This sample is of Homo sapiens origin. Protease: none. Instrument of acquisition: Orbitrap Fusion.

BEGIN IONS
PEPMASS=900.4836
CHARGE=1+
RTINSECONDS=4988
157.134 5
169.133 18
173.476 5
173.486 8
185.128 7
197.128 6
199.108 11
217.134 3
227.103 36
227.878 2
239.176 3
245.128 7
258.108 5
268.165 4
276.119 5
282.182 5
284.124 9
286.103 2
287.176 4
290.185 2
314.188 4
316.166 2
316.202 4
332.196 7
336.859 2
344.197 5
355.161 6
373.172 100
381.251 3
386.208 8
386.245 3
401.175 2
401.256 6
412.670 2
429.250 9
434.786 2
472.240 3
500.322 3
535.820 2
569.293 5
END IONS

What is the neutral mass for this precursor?
899.476 Da, which is the difference m/z − 1.00728 multiplied by 1.

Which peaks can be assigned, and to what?
276.119: y3 +EGA
373.172: y4 +P
472.240: y5 +V
569.293: y6 +P
185.128: b2 +AL
332.196: b3 +F
429.250: b4 +P
258.108: y3-H2O
355.161: y4-H2O
157.134: a2
401.256: a4
169.133: internal PV-CO
197.128: internal PV
199.108: internal PE-CO
217.134: internal FP-CO
227.103: internal PE
245.128: internal FP
284.124: internal PEG
344.197: internal FPV

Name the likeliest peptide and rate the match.
#1 ALFPVPEGA, probability 0.99